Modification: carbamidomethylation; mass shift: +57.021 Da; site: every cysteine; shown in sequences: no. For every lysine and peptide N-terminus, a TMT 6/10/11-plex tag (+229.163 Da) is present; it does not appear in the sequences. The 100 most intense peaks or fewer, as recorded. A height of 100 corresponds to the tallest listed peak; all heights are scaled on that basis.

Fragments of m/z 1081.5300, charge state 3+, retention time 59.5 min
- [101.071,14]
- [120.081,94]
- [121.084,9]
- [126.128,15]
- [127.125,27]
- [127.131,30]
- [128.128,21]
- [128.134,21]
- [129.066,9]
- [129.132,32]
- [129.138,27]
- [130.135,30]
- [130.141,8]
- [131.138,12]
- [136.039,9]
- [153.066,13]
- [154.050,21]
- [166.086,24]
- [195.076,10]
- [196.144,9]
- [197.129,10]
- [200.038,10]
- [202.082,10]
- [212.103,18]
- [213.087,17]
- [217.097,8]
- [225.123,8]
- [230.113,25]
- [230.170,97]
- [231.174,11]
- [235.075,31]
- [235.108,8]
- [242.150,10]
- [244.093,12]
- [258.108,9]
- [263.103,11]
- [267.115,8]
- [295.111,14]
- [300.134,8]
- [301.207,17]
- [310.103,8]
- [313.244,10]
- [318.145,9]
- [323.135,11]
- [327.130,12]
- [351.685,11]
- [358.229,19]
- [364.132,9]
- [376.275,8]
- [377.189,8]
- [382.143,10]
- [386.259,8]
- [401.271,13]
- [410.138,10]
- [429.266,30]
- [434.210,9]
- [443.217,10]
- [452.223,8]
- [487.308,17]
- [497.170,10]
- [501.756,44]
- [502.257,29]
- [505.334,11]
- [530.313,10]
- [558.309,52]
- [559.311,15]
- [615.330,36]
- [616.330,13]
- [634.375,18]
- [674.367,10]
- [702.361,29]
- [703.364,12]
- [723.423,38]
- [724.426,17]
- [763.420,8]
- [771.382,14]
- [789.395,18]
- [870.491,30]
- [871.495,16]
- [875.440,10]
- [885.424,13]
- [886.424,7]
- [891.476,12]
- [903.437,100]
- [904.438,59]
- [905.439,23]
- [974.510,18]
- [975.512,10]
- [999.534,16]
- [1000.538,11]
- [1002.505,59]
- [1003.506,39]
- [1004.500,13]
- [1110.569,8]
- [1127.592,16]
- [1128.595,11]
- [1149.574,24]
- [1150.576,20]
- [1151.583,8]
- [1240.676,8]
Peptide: AGAEGSSNVFSM[Oxidation]FDQTQIQEFKEAF
Estimated confidence: confident, 99%
Modified residues: oxidation on M12; Error: +1.2 ppm; Share of listed intensity explained: 84%; Backbone bonds with an ion: 16 of 24; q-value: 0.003; From protein: Myosin regulatory light chain 11 (Myl11, P97457); Position in protein: 10-34; Precursor neutral mass: 3241.568 Da
Fragment assignments:
166.09 → y1
723.42 → y4
870.49 → y5
999.53 → y6
1127.59 → y7
1240.68 → y8
301.21 → b1
358.23 → b2
429.27 → b3
558.31 → b4
615.33 → b5
702.36 → b6
789.40 → b7
903.44 → b8
1002.51 → b9
1149.57 → b10
1110.57 → y7-NH3
771.38 → b7-H2O
885.42 → b8-H2O
401.27 → a3
530.31 → a4
674.37 → a6
875.44 → a8
974.51 → a9
129.07 → int GA
202.08 → int SN
212.10 → int QT-H2O
217.10 → int FS-H2O
230.11 → int QT
235.08 → int SM[Oxidation]
235.11 → int FS
242.15 → int QI
244.09 → int DQ
258.11 → int QE
263.10 → int FD
267.12 → int M[Oxidation]F-CO
295.11 → int M[Oxidation]F
364.13 → int FSM[Oxidation]-H2O
382.14 → int FSM[Oxidation]
410.14 → int M[Oxidation]FD
487.31 → int KE
497.17 → int SM[Oxidation]FD
505.33 → int FK
634.38 → int EFK
763.42 → int EFKE
101.07 → immonium Q
120.08 → immonium F
230.17 → tag ion
126.13 → tag reporter
127.13 → tag reporter
127.13 → tag reporter
128.13 → tag reporter
128.13 → tag reporter
129.13 → tag reporter
129.14 → tag reporter
130.14 → tag reporter
130.14 → tag reporter
131.14 → tag reporter
121.08 → immonium F+i
231.17 → tag ion+i
559.31 → b4+i
616.33 → b5+i
703.36 → b6+i
724.43 → y4+i
871.50 → y5+i
886.42 → b8-H2O+i
904.44 → b8+i
905.44 → b8+2i
975.51 → a9+i
1000.54 → y6+i
1003.51 → b9+i
1004.50 → b9+2i
1128.60 → y7+i
1150.58 → b10+i
1151.58 → b10+2i

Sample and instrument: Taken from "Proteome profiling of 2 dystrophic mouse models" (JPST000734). This one is from Mus musculus. Recorded for this sample: strain: C57BL/6 background; material: tibialis anterior muscle; health: mixed: healthy and Duchenne muscular dystrophy models; time: 16 weeks of age; multiplexed genotypes: wild type, mdx, mdx52 (3 mice each); fraction: IEF fraction 14. Protein digestion was performed with trypsin. Setup: Q Exactive, HCD.